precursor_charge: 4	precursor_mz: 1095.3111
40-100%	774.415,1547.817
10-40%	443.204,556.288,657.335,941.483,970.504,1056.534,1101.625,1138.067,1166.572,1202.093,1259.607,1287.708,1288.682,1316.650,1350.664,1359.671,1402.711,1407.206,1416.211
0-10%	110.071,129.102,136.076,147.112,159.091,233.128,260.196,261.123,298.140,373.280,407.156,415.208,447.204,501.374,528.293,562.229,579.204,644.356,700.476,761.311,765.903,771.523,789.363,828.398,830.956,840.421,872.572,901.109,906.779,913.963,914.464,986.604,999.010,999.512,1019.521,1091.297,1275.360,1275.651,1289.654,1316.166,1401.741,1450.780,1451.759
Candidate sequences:
1. AYAHITGGGLPENLERFLGDYGADLSIPYWDNTAAQKILK [near certain]
Monoisotopic mass: 4377.2070 Da
Error: +1.9 ppm
Explained intensity: 87%
Bond coverage: 28 of 39
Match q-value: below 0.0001
Organism: Akkermansia muciniphila
Neutral mass: 4377.215 Da
Stretches of unproven order: A1-H4, P11-R16, A35-Q36
Fragment assignments: 110.071 (H immonium) | 129.102 (y1-H2O) | 136.076 (Y immonium) | 147.112 (y1) | 159.091 (W immonium) | 233.128 (int(PY-CO)) | 260.196 (y2) | 261.123 (int(PY)) | 373.280 (y3) | 407.156 (int(DYGA)) | 415.208 (a4) | 443.204 (b4) | 447.204 (int(PYW)) | 501.374 (y4) | 528.293 (a5) | 556.288 (b5) | 562.229 (int(PYWD)) | 644.356 (y11²⁺) | 657.335 (b6) | 700.476 (y6) | 765.903 (y13-NH3²⁺) | 771.523 (y7) | 774.415 (y13²⁺) | 828.398 (b9) | 830.956 (y14²⁺) | 840.421 (b16²⁺) | 872.572 (y8) | 906.779 (b26³⁺) | 913.963 (b17²⁺) | 914.464 (b17²⁺+i) | 941.483 (b10) | 970.504 (b18²⁺) | 986.604 (y9) | 999.010 (b19²⁺) | 999.512 (b19²⁺+i) | 1056.534 (b20²⁺) | 1101.625 (y10) | 1138.067 (b21²⁺) | 1166.572 (b22²⁺) | 1202.093 (b23²⁺) | 1259.607 (b24²⁺) | 1287.708 (y11) | 1316.166 (b25²⁺) | 1350.664 (b26-H2O²⁺) | 1359.671 (b26²⁺) | 1407.206 (b27-H2O²⁺) | 1416.211 (b27²⁺) | 1450.780 (y12) | 1547.817 (y13)

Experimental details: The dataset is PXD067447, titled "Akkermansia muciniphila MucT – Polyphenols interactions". The origin of the sample is Akkermansia muciniphila ATCC BAA-835. Conditions of this sample: strain: MucT (ATCC BAA-835); material: cells; medium: basal medium; treatment: vehicle control; time: 12 h. Peptides were generated by digestion with trypsin. Instrument: Orbitrap Exploris 480 (fragmentation by HCD).